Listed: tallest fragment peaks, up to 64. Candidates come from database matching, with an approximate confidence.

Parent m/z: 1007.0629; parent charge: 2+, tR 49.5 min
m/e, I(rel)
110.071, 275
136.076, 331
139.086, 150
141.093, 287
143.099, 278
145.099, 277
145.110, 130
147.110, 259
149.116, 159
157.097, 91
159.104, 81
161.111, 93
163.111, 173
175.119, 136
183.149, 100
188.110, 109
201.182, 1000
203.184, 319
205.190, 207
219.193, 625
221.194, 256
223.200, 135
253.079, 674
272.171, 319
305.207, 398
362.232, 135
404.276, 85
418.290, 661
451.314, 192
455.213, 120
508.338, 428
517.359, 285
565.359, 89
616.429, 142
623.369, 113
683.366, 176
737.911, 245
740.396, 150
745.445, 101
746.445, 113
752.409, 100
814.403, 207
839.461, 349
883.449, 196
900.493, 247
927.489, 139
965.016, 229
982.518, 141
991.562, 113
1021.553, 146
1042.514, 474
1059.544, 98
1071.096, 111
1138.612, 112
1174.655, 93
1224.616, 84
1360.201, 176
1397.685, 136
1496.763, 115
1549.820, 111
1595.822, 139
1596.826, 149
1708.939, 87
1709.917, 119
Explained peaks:
- 175.119: y1
- 272.171: y2
- 418.290: b1
- 517.359: b2
- 616.429: b3
- 740.396: y6
- 839.461: y7
- 1138.612: y10
- 1174.655: b9
- 1397.685: y13
- 1496.763: y14
- 1595.822: y15
- 1596.826: y15 isotope
First choice: (+304.21)-IVVGSDALDVPLEEPR
Match confidence: 0.99
PTMs: an iTRAQ 8-plex tag on the N-terminus; Formula: C82[13C]7H149N22[15N]O29; Intensity explained: 20%; Bonds covered: 8 of 15; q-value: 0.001

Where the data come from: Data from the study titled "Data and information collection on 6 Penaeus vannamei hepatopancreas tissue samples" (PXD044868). Species of origin: Penaeus vannamei. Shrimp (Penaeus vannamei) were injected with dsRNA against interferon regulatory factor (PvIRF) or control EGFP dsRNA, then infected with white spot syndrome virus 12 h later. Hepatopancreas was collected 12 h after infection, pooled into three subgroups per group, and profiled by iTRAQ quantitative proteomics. Conditions of this sample: material: hepatopancreas; treatment: white spot syndrome virus infection; time: 12 h post infection. The peptides result from digestion with trypsin. Spectra from Q Exactive HF.